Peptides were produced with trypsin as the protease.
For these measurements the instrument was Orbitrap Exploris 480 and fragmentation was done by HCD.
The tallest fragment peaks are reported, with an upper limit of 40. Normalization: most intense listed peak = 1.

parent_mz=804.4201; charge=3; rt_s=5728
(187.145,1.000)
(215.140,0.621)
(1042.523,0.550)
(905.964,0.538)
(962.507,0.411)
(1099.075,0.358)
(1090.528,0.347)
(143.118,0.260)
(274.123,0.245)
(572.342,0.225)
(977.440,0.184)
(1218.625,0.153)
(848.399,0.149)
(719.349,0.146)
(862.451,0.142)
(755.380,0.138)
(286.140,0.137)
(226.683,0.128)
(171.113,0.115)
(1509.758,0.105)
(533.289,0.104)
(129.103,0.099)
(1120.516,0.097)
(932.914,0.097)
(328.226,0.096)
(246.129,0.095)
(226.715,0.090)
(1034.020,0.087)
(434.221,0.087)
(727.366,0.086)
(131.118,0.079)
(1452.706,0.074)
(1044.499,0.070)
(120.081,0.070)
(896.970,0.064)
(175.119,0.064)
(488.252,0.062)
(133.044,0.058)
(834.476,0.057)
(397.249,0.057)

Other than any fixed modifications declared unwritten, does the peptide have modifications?
Yes. Modification entry: carbamidomethylation on C4.

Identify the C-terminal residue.
It is arginine (R).

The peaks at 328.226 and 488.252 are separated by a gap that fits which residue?
The interval measures 160.026 and matches cysteine (C) with carbamidomethylation, residue mass 160.031.

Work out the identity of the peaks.
immonium C(cam) at 133.044; VA-CO internal at 143.118; VA internal at 171.113; y1 at 175.119; a2 at 187.145; b2 at 215.140; LC[Carbamidomethyl]-CO internal at 246.129; LC[Carbamidomethyl] internal at 274.123; GEV internal at 286.140; b3 at 328.226; y4 at 434.221; b4 at 488.252; y5 at 533.289; y7 at 719.349; y14^2+ at 755.380; y8 at 848.399; y16^2+ at 862.451; y17-H2O^2+ at 896.970; y17^2+ at 905.964; y18^2+ at 962.507; y9 at 977.440; y19-NH3^2+ at 1034.020; y19^2+ at 1042.523; y10 at 1090.528; y20^2+ at 1099.075; y11 at 1218.625; y14 at 1509.758

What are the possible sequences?
TLLC[Carbamidomethyl]LSLTGPHKLEEGEVAMGR
Certainty: very high

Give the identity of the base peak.
m/z 187.145 corresponds to a2, i.e. the first 2 residues (TL), charge 1+, minus CO.